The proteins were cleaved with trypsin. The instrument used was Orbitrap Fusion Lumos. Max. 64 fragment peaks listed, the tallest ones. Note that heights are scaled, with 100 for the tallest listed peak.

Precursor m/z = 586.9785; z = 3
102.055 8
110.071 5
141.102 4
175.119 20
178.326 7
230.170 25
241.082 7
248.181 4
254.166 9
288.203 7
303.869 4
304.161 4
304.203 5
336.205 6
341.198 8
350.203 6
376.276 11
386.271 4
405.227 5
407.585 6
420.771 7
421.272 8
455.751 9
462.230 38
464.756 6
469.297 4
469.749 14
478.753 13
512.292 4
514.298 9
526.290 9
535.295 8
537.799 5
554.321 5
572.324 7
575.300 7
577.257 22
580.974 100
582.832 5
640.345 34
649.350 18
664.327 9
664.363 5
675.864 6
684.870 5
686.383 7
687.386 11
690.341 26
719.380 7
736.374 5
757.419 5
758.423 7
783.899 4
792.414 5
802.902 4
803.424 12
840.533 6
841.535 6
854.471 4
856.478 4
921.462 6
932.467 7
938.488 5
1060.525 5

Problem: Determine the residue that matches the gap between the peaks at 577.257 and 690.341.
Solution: Subtraction gives 113.084, which matches the residue mass of leucine or isoleucine (L/I) (113.084).

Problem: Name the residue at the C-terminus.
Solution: Arginine [R].

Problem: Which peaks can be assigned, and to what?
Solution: 580.974 [parent-H2O(3+)]; 462.230 [y_4]; 640.345 [b_11-H2O(2+)]; 690.341 [y_6]; 577.257 [y_5]; 175.119 [y_1]; 649.350 [b_11(2+)]; 469.749 [b_8-H2O(2+)]; 478.753 [b_8(2+)]; 803.424 [y_7]; 526.290 [b_9-H2O(2+)]; 535.295 [b_9(2+)]; 102.055 [immonium E]; 341.198 [b_6-H2O(2+)]; 719.380 [b_13-H2O(2+)]; 932.467 [y_8]; 350.203 [b_6(2+)]; 675.864 [b_12-H2O(2+)]; 1060.525 [y_9]; 405.227 [b_7-H2O(2+)]; 582.832 [b_10-H2O(2+)]; 938.488 [b_8-H2O]; 684.870 [b_12(2+)]; 783.899 [b_14-H2O(2+)]; 304.161 [y_2]

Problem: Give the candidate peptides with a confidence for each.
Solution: SRRVAEQELLDASER
Confidence: confident
Lower-ranked matches: none close

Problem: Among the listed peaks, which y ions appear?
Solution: y1, y2, y4, y5, y6, y7, y8 and y9.

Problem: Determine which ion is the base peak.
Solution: m/z 580.974 corresponds to parent-H2O(3+), i.e. the whole peptide after loss of water.

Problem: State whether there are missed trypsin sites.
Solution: No cut occurred after R2 and R3, so the count is 2.